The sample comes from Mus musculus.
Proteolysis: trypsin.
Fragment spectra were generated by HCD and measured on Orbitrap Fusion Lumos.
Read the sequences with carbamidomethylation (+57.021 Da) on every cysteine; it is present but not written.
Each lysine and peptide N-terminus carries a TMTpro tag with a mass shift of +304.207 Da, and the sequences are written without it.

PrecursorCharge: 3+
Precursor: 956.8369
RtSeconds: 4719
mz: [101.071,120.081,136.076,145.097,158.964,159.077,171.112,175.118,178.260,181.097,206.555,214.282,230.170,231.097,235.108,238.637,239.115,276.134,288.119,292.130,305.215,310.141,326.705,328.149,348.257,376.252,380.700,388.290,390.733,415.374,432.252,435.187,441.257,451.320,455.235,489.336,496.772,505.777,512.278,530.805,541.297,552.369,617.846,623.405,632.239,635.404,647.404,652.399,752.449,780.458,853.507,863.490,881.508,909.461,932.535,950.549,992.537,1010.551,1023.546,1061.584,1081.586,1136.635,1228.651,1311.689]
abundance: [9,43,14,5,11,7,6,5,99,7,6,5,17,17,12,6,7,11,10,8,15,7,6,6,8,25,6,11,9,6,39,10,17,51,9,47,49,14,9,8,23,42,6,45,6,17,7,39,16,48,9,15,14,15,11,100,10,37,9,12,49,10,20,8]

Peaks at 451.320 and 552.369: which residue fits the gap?
For a gap of 101.049, the match is threonine (T), with residue mass 101.048.

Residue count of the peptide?
Residues: 20.

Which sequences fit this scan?
ALYQTEAFTADFQQPTEATK - very strong, 99%

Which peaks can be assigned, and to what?
imm Q = 101.071; imm F = 120.081; imm Y = 136.076; internal TE = 231.097; internal FQ = 276.134; internal TAD = 288.119; internal YQ = 292.130; tag ion = 305.215; internal PTE-18 = 310.141; internal PTE = 328.149; a1 = 348.257; b1 = 376.252; internal FTAD = 435.187; y1 = 451.320; b2 = 489.336; y7-18^2+ = 530.805; y2 = 552.369; y3 = 623.405; b3 = 652.399; y4 = 752.449; b4 = 780.458; a5 = 853.507; b5-18 = 863.490; b5 = 881.508; y6-18 = 932.535; y6 = 950.549; b6-18 = 992.537; b6 = 1010.551; y7-17 = 1061.584; b7 = 1081.586; b8 = 1228.651; b9-18 = 1311.689

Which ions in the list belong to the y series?
y1, y2, y3, y4 and y6.

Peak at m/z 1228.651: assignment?
The peak at m/z 1228.651 belongs to b8, i.e. the first 8 residues (ALYQTEAF), charge 1+.

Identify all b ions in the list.
b1, b2, b3, b4, b5, b6, b7 and b8.

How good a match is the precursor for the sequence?
Theory gives m/z 956.8352; the error is then +1.8 ppm.